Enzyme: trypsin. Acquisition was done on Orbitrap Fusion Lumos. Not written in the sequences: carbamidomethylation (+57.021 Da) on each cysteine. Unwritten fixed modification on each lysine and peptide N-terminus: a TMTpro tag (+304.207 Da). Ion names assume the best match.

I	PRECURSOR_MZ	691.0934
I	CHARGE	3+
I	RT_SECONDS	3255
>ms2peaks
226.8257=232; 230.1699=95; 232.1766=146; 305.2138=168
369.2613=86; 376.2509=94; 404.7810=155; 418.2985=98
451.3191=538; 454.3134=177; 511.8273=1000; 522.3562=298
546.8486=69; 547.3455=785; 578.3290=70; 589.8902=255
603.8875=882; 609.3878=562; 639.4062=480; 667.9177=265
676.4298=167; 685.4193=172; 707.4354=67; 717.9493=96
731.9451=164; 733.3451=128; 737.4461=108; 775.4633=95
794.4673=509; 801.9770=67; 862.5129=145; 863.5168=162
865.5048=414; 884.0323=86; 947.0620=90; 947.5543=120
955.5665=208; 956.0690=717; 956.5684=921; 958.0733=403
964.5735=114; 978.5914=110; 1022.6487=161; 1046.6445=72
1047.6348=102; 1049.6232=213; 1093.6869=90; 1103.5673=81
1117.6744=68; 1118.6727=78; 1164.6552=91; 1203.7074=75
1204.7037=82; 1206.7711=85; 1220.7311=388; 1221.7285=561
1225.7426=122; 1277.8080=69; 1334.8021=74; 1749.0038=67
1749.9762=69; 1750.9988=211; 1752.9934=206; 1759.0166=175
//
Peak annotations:
| m/z | ion |
|---|---|
| 451.3191 | y1 +K |
| 522.3562 | y2 +A |
| 609.3878 | y3 +S |
| 737.4461 | y4 +Q |
| 794.4673 | y5 +G |
| 865.5048 | y6 +A |
| 978.5914 | y7 +L |
| 1049.6232 | y8 +A |
| 1164.6552 | y9 +D |
| 369.2613 | b1(2+) +K |
| 404.7810 | b2(2+) +A |
| 454.3134 | b3(2+) +V |
| 1022.6487 | b4 +D |
| 511.8273 | b4(2+) |
| 1093.6869 | b5 +A |
| 547.3455 | b5(2+) |
| 1206.7711 | b6 +L |
| 603.8875 | b6(2+) |
| 1277.8080 | b7 +A |
| 639.4062 | b7(2+) |
| 667.9177 | b8(2+) +G |
| 731.9451 | b9(2+) +Q |
| 775.4633 | b10(2+) +S |
| 801.9770 | b11-H2O(2+) |
| 685.4193 | prec-NH3(3+) |
| 305.2138 | tag ion |
Proposed sequence: KAVDALAGQSAK
How sure: very strong
Molecular formula: C73[13C]21H162N18[15N]6O26
Calculated monoisotopic mass: 2070.2619 Da
Mass error: -1.7 ppm
Matched intensity: 53%
Bond coverage: 11 of 11
Neutral mass: 2070.258 Da
Order not fixed by the main ion series: none